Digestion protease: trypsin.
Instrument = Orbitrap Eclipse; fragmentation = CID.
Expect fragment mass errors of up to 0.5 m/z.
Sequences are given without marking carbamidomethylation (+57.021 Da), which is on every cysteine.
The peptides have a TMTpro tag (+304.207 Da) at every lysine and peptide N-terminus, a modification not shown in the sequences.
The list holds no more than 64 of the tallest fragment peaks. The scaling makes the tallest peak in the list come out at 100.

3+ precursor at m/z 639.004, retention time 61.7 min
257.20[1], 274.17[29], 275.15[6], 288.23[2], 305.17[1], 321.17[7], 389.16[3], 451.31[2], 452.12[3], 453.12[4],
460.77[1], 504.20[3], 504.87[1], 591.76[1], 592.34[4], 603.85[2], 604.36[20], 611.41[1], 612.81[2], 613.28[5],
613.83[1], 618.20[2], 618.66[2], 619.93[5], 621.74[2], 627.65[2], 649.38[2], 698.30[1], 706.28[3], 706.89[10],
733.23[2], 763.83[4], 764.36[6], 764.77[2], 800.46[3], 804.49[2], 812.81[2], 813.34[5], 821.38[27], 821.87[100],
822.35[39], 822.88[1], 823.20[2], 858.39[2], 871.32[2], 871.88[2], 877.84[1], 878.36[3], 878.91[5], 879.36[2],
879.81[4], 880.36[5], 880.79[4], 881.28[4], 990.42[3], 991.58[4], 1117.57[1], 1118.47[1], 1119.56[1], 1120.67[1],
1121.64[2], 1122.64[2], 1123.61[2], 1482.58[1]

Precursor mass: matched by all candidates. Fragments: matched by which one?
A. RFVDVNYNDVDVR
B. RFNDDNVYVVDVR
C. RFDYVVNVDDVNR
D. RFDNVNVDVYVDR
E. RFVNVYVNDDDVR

E
b and y ion matches: 9 for A, 6 for B, 6 for C, 5 for D and 12 for E.

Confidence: very strong
Fragment ions:
ion	m/z
y2	274.17
y3	389.16
y4	504.20
y10 2+	604.36
b9 2+	706.28
b10 2+	763.83
b11 2+	821.87